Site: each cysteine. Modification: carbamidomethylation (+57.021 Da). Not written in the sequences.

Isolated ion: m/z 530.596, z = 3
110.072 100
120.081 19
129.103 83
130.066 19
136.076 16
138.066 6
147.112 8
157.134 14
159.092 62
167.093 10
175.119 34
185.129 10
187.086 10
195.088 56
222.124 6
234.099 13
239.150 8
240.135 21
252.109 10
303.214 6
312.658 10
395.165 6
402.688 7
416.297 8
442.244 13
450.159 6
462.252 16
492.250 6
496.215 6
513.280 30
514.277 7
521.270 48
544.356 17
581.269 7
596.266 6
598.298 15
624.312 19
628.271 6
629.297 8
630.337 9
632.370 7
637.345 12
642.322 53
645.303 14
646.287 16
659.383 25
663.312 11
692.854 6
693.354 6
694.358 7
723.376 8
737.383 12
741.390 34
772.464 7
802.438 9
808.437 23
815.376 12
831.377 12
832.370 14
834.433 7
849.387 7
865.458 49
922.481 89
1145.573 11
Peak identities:
y1	147.112
y4	442.244
y5	513.280
y6	642.322
y7	741.390
b6	663.312
b7	849.387
y1-H2O	129.103
y6-H2O	624.312
y6-H2O 2+	312.658
y7-H2O	723.376
b2-H2O	239.150
b2-NH3	240.135
b6-H2O	645.303
b6-NH3	646.287
b7-H2O	831.377
b7-NH3	832.370
internal EAGH	395.165
immonium H	110.072
immonium F	120.081
immonium W	159.092
Likeliest peptide: QKGSDFWVEAGHTK [0.90]
Modified residues: none | Matched intensity: 45% | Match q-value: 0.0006 | Organism: Mus musculus | Observed mass: 1588.766 Da | Residues whose order the peaks leave open: Q1-F6, G11-T13
Likely interfering peptide: IAEKDEEIDQLKR (3+), giving y1 175.119, b2 185.129, y2 303.214, y3 416.297, y4 544.356, y5 659.383, y6 772.464, b7 815.376

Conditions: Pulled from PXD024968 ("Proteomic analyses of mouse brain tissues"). Source organism: Mus musculus. Digestion: trypsin. For these measurements the instrument was Q Exactive HF and fragmentation was done by HCD.